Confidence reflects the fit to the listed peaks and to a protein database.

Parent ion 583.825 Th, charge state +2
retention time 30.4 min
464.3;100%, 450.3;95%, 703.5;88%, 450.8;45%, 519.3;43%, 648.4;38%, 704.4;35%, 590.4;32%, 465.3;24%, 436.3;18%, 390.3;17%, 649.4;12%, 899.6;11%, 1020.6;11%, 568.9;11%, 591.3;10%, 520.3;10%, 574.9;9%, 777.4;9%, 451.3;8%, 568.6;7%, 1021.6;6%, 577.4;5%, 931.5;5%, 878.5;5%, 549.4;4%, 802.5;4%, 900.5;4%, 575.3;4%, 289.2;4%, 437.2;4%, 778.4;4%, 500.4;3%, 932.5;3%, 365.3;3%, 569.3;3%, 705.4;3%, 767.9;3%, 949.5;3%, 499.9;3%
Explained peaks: 289.2 y_3 | 390.3 y_4 | 519.3 y_5 | 590.4 y_6 | 703.5 y_7 | 802.5 y_8 | 899.6 y_9 | 450.3 y_9^2 | 499.9 y_10^2 | 365.3 b_4 | 464.3 b_5 | 577.4 b_6 | 648.4 b_7 | 777.4 b_8 | 878.5 b_9 | 949.5 b_10 | 1020.6 b_11 | 931.5 b_10-18 | 436.3 a_5 | 549.4 a_6 | 574.9 precursor-18^2 | 465.3 b_5 M+1 | 520.3 y_5 M+1 | 591.3 y_6 M+1 | 649.4 b_7 M+1 | 704.4 y_7 M+1 | 778.4 b_8 M+1 | 900.5 y_9 M+1 | 1021.6 b_11 M+1
Peptide call: [Gln->pyro-Glu]-QGVPVLAETAAK
Confidence in the match: 0.99
Next best: none in contention
Modified residues: cyclisation to pyroglutamate on the N-terminus; Elemental formula: C52H87N13O17; Monoisotopic mass: 1165.6343 Da; Matched intensity: 87%; Cleavages seen: 10 of 11; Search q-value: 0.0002; Source protein: Transketolase (Blon_1096, B7GQV6); Taxon: Bifidobacterium longum; Observed mass: 1165.635 Da; Stretches of unproven order: Q1-G2

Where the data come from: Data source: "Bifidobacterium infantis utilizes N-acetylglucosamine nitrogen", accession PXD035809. Organisms in this study: Bifidobacterium longum subsp. infantis and Bifidobacterium longum subsp. infantis ATCC 15697 = JCM 1222 = DSM 20088. Experimental condition: strain: ATCC 15697 (UMA 272); material: cells; medium: modified MRS with L-cysteine 0.03% only; time: mid-exponential phase. Proteolysis was carried out with trypsin. The instrument in this experiment was Orbitrap Fusion. The fragment scans are low resolution (about ±0.5 m/z).